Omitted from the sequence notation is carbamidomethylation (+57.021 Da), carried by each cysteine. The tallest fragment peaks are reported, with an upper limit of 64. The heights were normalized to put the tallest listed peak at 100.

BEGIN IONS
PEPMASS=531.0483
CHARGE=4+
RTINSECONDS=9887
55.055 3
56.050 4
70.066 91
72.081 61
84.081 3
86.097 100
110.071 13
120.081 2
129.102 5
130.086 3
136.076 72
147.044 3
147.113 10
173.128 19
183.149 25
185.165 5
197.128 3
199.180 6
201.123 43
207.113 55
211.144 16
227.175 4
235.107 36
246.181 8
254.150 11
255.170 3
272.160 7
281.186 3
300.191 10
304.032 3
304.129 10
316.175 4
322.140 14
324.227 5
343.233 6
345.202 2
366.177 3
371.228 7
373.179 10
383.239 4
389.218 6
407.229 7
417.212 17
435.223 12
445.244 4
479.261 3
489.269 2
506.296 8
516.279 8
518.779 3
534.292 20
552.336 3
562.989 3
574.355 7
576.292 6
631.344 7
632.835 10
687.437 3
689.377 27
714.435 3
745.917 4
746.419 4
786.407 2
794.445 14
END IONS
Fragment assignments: 147.113 (y1) | 246.181 (y2) | 383.239 (y3) | 786.407 (y7) | 518.779 (y9(2+)) | 576.292 (y10(2+)) | 632.835 (y11(2+)) | 689.377 (y12(2+)) | 745.917 (y13(2+)) | 794.445 (y14(2+)) | 562.989 (y15(3+)) | 235.107 (b2) | 322.140 (b3) | 435.223 (b4) | 534.292 (b5) | 631.344 (b6) | 129.102 (y1-H2O) | 130.086 (y1-NH3) | 304.129 (b3-H2O) | 417.212 (b4-H2O) | 516.279 (b5-H2O) | 207.113 (a2) | 407.229 (a4) | 506.296 (a5) | 173.128 (internal-SL-CO) | 183.149 (internal-PI-CO) | 197.128 (internal-VP) | 199.180 (internal-IL-CO) | 201.123 (internal-SL) | 211.144 (internal-PI) | 227.175 (internal-IL) | 254.150 (internal-ASL-H2O) | 272.160 (internal-ASL) | 300.191 (internal-SLV) | 324.227 (internal-PIL) | 366.177 (internal-LDH) | 371.228 (internal-ASLV) | 479.261 (internal-LLDH) | 552.336 (internal-PILLD) | 70.066 (immonium P) | 72.081 (immonium V) | 84.081 (immonium K-NH3) | 86.097 (immonium L/I) | 110.071 (immonium H) | 136.076 (immonium Y) | 746.419 (y13(2+) isotope)
Candidate sequences:
1. YASLVPILLDHLTNSTHVK, confident, 99%
Calculated monoisotopic mass: 2120.1630 Da; Explained intensity: 92%; Backbone bonds with an ion: 13 of 18; Protein: Probable acetate kinase (CNAG_06432, J9W3A6); Species: Cryptococcus neoformans; Measured neutral mass: 2120.164 Da; Residues whose order the peaks leave open: Y1-A2, H11-L12, T13-T16

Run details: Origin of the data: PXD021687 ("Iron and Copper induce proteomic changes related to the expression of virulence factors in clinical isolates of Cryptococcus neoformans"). Species of origin: Cryptococcus neoformans VNI. Sample conditions: strain: clinical isolate 2807 (VNI); material: cytoplasmic protein extract of yeast cells; medium: minimal medium. Protease for the digest: trypsin. Mass spectrometer: Q Exactive HF.